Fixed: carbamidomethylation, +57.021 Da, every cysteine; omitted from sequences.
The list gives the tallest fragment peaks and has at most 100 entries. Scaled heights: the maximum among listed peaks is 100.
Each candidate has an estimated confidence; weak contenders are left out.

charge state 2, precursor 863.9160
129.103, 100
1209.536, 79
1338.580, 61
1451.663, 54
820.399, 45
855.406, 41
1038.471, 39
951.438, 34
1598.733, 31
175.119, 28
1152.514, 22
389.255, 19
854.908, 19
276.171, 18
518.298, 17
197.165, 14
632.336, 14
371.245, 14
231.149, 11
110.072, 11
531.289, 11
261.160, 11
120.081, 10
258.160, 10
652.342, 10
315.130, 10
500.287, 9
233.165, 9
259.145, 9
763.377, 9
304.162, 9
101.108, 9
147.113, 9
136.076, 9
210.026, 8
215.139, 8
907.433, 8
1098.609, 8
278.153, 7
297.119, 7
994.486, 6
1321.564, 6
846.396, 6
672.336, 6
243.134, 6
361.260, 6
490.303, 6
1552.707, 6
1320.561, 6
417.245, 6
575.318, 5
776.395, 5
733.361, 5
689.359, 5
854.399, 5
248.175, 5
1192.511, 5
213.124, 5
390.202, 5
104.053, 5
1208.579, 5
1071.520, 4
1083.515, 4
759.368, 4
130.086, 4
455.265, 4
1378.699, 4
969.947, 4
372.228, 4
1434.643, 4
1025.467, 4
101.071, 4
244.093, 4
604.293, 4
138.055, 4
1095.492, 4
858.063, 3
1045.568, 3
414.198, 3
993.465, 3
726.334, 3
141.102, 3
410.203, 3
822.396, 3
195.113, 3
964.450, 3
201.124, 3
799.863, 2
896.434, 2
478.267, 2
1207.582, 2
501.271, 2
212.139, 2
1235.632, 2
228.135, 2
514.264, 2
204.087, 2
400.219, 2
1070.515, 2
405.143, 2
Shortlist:
1. KFLEGNSMGMTNLER (0.99)
Formula: C72H119N21O24S2
Theoretical neutral mass: 1725.8178 Da
Precursor error: -0.2 ppm
Explained intensity: 71%
Taxon: Homo sapiens
Fragment matches:
1209.536	y11
1338.580	y12
1451.663	y13
820.399	y7
855.406	precursor-17(2+)
1038.471	y9
951.438	y8
1598.733	y14
175.119	y1
1152.514	y10
389.255	b3
854.908	precursor-18(2+)
276.171	b2
518.298	b4
632.336	y5
371.245	b3-18
531.289	y4
261.160	internal FL
120.081	Imm-F
258.160	b2-18
500.287	b4-18
233.165	internal FL-28
259.145	b2-17
763.377	y6
304.162	y2
101.108	a1
215.139	internal LE-28
907.433	b8
1321.564	y12-18 M+1
672.336	b6-17
243.134	internal LE
361.260	a3
490.303	a4
1552.707	b14
1320.561	y12-18
417.245	y3
575.318	b5
776.395	b7
689.359	b6
248.175	a2
1192.511	y11-17
390.202	internal FLE
104.053	Imm-M
759.368	b7-17
372.228	b3-17
1434.643	y13-17
1095.492	b10
414.198	internal LEGN
726.334	y13(2+)
964.450	b9
799.863	y14(2+)
501.271	b4-17
228.135	internal NL
514.264	y4-17
400.219	y3-17

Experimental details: Sample from Homo sapiens. Experimental condition: material: kidney tissue; method: LC-MS/MS, Q Exactive HF. The proteins were cleaved with trypsin. Method used for fragmentation: HCD.